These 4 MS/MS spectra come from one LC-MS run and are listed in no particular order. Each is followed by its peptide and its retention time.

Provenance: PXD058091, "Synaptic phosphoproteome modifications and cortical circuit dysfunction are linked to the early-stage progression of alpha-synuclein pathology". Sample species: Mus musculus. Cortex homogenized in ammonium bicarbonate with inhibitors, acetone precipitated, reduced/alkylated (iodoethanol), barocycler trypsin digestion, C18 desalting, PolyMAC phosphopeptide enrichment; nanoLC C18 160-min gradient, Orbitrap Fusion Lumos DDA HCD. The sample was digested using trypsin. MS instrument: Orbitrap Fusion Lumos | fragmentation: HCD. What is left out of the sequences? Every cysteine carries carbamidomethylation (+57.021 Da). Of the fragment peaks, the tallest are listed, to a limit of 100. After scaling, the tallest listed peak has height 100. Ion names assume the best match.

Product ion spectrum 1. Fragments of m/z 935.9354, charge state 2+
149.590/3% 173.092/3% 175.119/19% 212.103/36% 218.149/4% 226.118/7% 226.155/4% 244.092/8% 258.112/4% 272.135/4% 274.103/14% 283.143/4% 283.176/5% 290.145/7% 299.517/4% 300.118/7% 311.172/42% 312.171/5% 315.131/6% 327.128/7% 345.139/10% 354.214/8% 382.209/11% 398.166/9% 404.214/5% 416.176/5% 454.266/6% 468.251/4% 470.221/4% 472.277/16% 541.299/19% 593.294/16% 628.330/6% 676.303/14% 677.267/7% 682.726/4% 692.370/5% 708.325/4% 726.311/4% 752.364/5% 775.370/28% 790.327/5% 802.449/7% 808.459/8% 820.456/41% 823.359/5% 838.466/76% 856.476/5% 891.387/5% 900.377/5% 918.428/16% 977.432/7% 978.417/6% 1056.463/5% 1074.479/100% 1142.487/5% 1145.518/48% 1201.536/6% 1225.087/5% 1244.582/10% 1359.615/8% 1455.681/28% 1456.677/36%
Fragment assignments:
175.119	y1 +R
290.145	y2 +N(+0.98)
676.303	y8
775.370	y9 +V
977.432	y11 +SD
1074.479	y12 +P
1145.518	y13 +A
1244.582	y14 +V
1455.681	y16 +PN
274.103	b3 +TDG
345.139	b4 +A
416.176	b5 +A
272.135	y2-H2O
1056.463	y12-H2O
327.128	b4-H2O
398.166	b5-H2O
708.325	b8-H2O
244.092	int(DGA)
300.118	int(PSD)
311.172	int(PNV)
315.131	int(DGAA)
382.209	int(APNV)
1456.677	y16+i
Assignment: TDGAAPNVAPSDVGGGGGTN(+0.98)R 0.95
RT: 24.7 min

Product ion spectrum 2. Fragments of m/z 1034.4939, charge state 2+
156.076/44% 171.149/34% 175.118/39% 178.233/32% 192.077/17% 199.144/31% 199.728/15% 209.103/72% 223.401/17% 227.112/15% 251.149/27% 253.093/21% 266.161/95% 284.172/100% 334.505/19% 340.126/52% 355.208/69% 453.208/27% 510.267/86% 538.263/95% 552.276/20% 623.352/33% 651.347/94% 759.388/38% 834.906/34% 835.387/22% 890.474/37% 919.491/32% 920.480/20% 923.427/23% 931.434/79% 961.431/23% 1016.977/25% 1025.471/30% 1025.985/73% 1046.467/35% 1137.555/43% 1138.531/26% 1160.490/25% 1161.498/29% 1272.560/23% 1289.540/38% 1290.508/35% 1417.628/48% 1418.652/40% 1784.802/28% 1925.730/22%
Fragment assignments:
284.172	y2 +HK
355.208	y3 +A
759.388	y7
931.434	y9 +GD
1046.467	y10 +N(+0.98)
1160.490	y11 +N
1289.540	y12 +E
1417.628	y13 +K
199.144	b2 +VV
538.263	b5 +SDH
651.347	b6 +L
1137.555	b10
1784.802	b17
961.431	b18^2 +H
266.161	y2-H2O
890.474	b8-H2O
171.149	a2
510.267	a5
623.352	a6
1025.471	precursor-H2O^2
1025.985	precursor-NH3^2
209.103	int(AH)
251.149	int(HL)
253.093	int(DH)
340.126	int(SDH)
453.208	int(SDHL)
1161.498	y11+i
Assignment: VVSDHLKENN(+0.98)GDSSMVAHK 0.99
RT: 16.3 min

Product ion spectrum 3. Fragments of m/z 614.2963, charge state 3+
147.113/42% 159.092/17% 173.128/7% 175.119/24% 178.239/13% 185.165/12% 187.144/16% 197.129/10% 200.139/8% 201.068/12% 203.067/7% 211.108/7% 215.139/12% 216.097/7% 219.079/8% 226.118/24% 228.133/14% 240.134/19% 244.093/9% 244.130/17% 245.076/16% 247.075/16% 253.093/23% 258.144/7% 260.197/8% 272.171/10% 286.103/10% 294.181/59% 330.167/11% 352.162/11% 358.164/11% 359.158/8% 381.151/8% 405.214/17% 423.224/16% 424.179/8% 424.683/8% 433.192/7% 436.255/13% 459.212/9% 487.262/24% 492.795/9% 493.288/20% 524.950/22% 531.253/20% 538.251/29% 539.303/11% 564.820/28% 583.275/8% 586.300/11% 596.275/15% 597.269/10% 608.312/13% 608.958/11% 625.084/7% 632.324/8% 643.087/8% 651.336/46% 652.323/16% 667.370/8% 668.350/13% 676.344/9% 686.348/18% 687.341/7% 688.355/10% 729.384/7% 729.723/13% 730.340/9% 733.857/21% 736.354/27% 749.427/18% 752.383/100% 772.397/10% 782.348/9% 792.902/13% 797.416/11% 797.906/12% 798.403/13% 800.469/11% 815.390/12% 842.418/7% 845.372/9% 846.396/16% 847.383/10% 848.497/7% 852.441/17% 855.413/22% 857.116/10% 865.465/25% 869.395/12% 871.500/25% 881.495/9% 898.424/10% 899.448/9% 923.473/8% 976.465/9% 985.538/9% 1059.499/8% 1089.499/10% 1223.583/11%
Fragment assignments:
147.113	y1 +K
294.181	y2 +F
423.224	y3 +E
538.251	y4 +D
651.336	y5 +L
752.383	y6 +T
865.465	y7 +I
1223.583	y10 +DDQ
676.344	y11^2 +K
733.857	y12^2 +N(+0.98)
797.906	y13^2 +K
855.413	y14^2 +D
247.075	b2 +MD
424.683	b7^2
1089.499	b9 +QI
652.323	b11^2 +TL
405.214	y3-H2O
846.396	y14-H2O^2
358.164	b6-H2O^2
219.079	a2
330.167	int(TLD)
359.158	int(DKN(+0.98))
459.212	int(TLDE)
798.403	y13^2+i
Assignment: MDKN(+0.98)KDDQITLDEFK 0.95
RT: 43.1 min

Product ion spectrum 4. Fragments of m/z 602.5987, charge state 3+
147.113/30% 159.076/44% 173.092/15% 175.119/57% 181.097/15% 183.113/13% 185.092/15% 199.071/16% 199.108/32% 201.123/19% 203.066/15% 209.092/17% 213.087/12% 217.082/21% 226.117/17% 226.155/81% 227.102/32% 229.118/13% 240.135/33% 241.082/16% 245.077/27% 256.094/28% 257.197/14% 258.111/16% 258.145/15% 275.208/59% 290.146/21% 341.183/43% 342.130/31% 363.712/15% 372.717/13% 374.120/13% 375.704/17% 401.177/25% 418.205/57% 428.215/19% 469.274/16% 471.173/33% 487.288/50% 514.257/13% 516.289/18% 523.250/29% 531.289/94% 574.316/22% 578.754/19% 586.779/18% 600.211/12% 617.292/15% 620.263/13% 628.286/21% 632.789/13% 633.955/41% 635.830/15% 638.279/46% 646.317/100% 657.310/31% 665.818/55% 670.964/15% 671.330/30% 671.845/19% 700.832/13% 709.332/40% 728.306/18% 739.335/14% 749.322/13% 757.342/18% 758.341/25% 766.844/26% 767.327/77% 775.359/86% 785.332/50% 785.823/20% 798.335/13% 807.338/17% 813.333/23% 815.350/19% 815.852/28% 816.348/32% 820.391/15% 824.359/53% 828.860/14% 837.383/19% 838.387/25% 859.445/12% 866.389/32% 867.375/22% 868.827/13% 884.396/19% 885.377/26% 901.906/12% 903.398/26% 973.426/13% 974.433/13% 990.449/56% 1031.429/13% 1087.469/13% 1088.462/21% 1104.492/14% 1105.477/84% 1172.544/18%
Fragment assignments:
175.119	y1 +R
290.146	y2 +D
418.205	y3 +Q
531.289	y4 +L
646.317	y5 +D
775.359	y6 +E
990.449	y8 +SQ
1105.477	y9 +N(+0.98)
617.292	y10^2 +K
665.818	y11^2 +P
709.332	y12^2 +S
766.844	y13^2 +D
824.359	y14^2 +D
159.076	b2 +GT
1031.429	b10
401.177	y3-NH3
757.342	y6-H2O
973.426	y8-NH3
1087.469	y9-H2O
815.350	y14-H2O^2
815.852	y14-NH3^2
256.094	b3-H2O
798.335	b8-H2O
807.338	b15-H2O^2
903.398	precursor^2
185.092	int(SP)
199.071	int(TD-H2O)
201.123	int(DL-CO)
203.066	int(DS)
217.082	int(TD)
226.155	int(PK)
229.118	int(DL)
245.077	int(ED)
258.111	int(QE)
341.183	int(PKN(+0.98))
428.215	int(DSPK)
816.348	y14-NH3^2+i
974.433	y8-NH3+i
Assignment: GTDDSPKN(+0.98)SQEDLQDR 0.98
RT: 13.3 min